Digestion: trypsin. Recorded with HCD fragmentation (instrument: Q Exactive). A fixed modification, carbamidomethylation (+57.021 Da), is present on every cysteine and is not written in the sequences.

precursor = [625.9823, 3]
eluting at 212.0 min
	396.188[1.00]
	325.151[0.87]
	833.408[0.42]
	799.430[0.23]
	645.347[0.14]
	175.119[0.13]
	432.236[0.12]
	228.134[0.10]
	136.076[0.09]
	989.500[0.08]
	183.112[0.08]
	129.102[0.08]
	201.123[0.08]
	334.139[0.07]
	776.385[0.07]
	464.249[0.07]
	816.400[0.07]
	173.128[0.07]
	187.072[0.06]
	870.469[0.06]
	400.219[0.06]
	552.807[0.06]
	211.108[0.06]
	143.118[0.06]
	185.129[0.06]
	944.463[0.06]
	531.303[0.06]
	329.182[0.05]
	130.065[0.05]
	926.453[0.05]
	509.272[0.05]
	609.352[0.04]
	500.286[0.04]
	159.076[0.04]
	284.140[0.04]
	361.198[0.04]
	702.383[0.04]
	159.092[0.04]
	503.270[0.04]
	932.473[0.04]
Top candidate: VQTPWFGAGVGMNVAWR, probability 0.99
Modifications: none | Formula: C87H126N24O21S | Cleavages seen: 12 of 16 | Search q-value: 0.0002 | Observed mass: 1874.925 Da
Ion assignments:
159.092  immonium W
175.119  y1
211.108  b2-NH3
228.134  b2
329.182  b3
361.198  y2
432.236  y3
531.303  y4
645.347  y5
776.385  y6
816.400  b7
833.408  y7
926.453  b9-H2O
932.473  y8
944.463  b9
989.500  y9